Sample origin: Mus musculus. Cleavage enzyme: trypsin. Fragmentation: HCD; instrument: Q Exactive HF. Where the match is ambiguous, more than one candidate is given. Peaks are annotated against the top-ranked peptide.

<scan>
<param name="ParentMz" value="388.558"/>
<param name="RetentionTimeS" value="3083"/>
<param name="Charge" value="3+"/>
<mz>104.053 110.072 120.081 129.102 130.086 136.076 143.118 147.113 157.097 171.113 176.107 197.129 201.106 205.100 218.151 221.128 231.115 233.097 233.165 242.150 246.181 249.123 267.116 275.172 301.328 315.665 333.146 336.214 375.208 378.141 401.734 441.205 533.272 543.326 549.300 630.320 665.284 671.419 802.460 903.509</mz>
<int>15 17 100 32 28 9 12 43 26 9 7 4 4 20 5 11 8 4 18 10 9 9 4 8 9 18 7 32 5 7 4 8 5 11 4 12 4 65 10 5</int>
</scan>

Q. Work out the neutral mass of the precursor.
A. 1162.652 Da, where the mass equals 3 times (m/z − 1.00728).

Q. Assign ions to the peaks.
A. y1 +K 147.113; y2 +A 218.151; y6 671.419; y6^2 336.214; y7 +M 802.460; y7^2 401.734; y8 +T 903.509; y1-H2O 129.102; y1-NH3 130.086; a2 233.165; internal PV 197.129; internal TM-CO 205.100; internal FT-CO 221.128; internal FT-H2O 231.115; internal TM 233.097; internal FT 249.123; immonium M 104.053; immonium F 120.081

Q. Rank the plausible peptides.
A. IFTMPVRTAK (confidence 99%)

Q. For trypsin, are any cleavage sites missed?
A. Uncut after R7; total 1.